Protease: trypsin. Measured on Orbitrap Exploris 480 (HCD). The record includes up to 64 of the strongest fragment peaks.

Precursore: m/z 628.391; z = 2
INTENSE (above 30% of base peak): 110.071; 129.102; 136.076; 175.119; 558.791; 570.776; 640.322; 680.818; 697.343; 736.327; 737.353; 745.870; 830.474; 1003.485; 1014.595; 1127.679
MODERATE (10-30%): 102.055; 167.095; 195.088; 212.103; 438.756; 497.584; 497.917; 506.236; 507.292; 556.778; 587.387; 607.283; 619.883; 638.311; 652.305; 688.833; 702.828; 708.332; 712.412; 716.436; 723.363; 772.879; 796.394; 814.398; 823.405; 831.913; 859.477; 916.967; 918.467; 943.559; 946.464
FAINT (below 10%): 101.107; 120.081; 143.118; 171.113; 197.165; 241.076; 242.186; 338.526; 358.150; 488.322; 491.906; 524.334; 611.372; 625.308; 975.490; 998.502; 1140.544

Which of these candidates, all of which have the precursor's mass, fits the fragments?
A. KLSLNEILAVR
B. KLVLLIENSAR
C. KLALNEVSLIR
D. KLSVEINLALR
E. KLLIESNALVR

Selected: C, KLALNEVSLIR.

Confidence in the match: firm, 99%
Fragment assignments:
101.107	a1
102.055	immonium E
175.119	y1
242.186	b2
488.322	y4
587.387	y5
619.883	prec-NH3^2+
716.436	y6
830.474	y7
943.559	y8
1014.595	y9
1127.679	y10
Probably mixed in: ARYDTEPLGHYGLATPNYCHFTSPIRR (5+, m/z 627.91): b4 506.236, b5 607.283, b6 736.327, b8 946.464, b9 1003.485, b10 1140.544